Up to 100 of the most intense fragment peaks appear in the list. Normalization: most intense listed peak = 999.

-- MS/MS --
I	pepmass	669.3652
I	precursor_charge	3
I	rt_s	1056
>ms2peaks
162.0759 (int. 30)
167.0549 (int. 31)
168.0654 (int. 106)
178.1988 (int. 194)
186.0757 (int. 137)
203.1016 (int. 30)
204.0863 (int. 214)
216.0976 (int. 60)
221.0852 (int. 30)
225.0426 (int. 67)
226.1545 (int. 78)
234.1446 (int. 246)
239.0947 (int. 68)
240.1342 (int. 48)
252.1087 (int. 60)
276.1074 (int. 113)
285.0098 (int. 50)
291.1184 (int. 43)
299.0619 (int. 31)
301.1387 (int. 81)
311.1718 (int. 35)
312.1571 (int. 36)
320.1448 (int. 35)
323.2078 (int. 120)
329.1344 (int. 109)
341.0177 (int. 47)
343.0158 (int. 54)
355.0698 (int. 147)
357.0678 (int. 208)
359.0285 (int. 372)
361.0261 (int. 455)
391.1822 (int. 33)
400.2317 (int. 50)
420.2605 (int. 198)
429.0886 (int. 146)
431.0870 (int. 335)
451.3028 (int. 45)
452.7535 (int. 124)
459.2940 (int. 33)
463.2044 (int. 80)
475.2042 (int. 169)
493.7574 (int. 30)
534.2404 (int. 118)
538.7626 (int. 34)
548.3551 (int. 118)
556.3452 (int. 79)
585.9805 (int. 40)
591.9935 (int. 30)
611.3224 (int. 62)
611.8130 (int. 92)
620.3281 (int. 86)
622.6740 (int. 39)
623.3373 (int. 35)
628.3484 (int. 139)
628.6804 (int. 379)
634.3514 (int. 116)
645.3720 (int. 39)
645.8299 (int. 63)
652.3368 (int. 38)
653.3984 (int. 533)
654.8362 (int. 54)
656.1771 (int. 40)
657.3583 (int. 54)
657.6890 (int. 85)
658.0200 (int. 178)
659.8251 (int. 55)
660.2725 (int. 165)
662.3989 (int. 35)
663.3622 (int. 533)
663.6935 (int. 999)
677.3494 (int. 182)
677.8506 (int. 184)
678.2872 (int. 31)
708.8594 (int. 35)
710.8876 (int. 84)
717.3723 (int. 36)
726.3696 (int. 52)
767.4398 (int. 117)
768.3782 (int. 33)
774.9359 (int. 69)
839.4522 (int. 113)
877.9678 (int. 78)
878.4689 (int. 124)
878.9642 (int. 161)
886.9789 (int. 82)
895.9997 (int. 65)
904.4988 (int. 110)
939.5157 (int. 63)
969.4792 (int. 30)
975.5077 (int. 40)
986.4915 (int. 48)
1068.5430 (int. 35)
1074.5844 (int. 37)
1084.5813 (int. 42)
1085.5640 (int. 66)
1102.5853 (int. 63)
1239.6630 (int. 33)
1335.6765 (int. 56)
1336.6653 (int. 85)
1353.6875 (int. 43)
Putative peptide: QSIEKGVNFVHNPPPKKS 99%
PTMs: none; Formula: C90H144N26O26; Calculated mass: 2005.0745 Da; Precursor mass error: -0.4 ppm; Intensity explained: 49%; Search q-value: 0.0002; From protein: Malate dehydrogenase (LOC112283037, A9RZZ9); Location: 344-361; Species: Physcomitrium patens; Precursor neutral mass: 2005.074 Da
Annotated peaks: parent-NH3+++ (663.69), y6+ (653.40), parent-H2O+++ (663.36), y2+ (234.14), int(PPPK) (420.26), b12++ isotope (677.85), b12++ (677.35), b16-NH3++ isotope (878.96), b16-NH3++ (878.47), y8++ (452.75), int(PPK) (323.21), int(PPPKK) (548.36), y7+ (767.44), y15++ (839.45), y8+ (904.50), b11-NH3++ (611.81), b11++ (620.33), b12-NH3+ (1336.67), y13++ (710.89), b16++ (886.98), y5+ (556.35), int(PK) (226.15), b16-H2O++ (877.97), y14++ (774.94), b10-NH3+ (1085.56), y16++ (896.00), b10+ (1102.59), y17++ (939.52), b11-H2O++ (611.32), b2+ (216.10), int(HN) (252.11), b12-H2O+ (1335.68), b9-NH3+ (986.49), int(PPKK) (451.30), b12+ (1353.69), b10-H2O+ (1084.58), b3-NH3+ (312.16), b3-H2O+ (311.17), y4+ (459.29)

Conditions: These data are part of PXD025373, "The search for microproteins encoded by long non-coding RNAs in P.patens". Species sampled: Physcomitrium patens. Proteolytic digestion was not part of the sample preparation. Acquisition: HCD on Q Exactive HF.